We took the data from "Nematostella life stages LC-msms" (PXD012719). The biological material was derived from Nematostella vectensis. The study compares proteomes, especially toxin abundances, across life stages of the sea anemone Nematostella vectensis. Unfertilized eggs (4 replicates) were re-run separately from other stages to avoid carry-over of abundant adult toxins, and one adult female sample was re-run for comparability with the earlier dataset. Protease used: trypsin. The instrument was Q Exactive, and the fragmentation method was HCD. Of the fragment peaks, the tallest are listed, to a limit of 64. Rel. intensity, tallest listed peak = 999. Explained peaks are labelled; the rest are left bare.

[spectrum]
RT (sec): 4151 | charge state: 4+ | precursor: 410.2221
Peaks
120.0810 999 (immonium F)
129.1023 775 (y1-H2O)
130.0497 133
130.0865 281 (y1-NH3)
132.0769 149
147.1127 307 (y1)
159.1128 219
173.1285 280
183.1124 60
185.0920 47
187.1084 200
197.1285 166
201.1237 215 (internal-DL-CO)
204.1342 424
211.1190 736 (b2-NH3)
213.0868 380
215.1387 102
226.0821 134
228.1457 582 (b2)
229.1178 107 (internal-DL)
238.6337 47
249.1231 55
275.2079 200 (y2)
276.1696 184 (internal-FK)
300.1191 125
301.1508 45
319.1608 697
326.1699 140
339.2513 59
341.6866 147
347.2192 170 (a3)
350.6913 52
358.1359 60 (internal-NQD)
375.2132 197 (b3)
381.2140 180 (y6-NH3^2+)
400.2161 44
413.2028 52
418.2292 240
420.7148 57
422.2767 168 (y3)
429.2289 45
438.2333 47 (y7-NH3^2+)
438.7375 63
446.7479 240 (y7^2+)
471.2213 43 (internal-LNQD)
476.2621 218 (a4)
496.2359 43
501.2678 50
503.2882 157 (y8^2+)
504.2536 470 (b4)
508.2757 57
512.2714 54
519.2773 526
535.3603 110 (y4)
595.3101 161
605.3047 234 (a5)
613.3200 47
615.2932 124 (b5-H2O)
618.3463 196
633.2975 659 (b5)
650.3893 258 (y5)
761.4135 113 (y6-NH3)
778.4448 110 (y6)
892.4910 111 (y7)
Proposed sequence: ARFEELNQDLFKK, probability 0.99
Formula: C74H116N20O22 | Mass error: +1.2 ppm | Backbone bonds with an ion: 11 of 12 | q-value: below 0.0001 | Source protein: Uncharacterized protein (NEMVEDRAFT_v1g189485, A7SG65) | Protein positions: 300-312 | Order not shown by the fragments: A1-R2